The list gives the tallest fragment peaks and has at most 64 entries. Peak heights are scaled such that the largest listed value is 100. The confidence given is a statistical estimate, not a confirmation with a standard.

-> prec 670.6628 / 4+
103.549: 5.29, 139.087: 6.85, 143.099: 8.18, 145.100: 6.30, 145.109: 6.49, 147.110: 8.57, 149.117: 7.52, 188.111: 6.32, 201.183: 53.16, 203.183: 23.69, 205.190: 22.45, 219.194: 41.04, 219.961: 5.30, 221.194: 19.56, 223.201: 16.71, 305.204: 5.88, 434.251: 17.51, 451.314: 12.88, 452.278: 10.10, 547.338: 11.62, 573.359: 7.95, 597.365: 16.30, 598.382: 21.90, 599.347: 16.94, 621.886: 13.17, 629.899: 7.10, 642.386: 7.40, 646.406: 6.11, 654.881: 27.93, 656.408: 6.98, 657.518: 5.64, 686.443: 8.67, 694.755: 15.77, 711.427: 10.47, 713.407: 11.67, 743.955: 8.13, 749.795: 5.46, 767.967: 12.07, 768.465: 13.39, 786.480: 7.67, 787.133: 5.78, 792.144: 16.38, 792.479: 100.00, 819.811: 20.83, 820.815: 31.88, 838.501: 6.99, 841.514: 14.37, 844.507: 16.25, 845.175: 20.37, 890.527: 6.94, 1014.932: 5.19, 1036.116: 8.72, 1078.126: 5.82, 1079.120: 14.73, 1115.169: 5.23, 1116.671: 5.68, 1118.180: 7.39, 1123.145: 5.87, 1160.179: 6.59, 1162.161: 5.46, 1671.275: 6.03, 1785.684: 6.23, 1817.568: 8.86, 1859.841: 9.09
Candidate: (itraq8)-EIVK(itraq8)DDIIK(itraq8)DFK(itraq8)
Confidence: 99%
Precursor error: -2.7 ppm | Cleavages seen: 10 of 11 | Measured neutral mass: 2678.622 Da | Residues whose order the peaks leave open: K4-D5
Marked peaks: b1 (434.251), y1 (451.314), b2 (547.338), y4++ (573.359), b5++ (597.365), y2 (598.382), y5++ (629.899), b3 (646.406), b6++ (654.881), b9+++ (656.408), y6++ (686.443), b10+++ (694.755), b7++ (711.427), y3 (713.407), y7++ (743.955), b8++ (767.967), b8++ isotope (768.465), b11++ (1115.169)

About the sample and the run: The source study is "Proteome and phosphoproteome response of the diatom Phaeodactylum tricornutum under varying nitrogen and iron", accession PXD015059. The origin of the sample is Phaeodactylum tricornutum. Sample details: material: cells; fraction: fraction 3. MS instrument: LTQ Orbitrap Velos.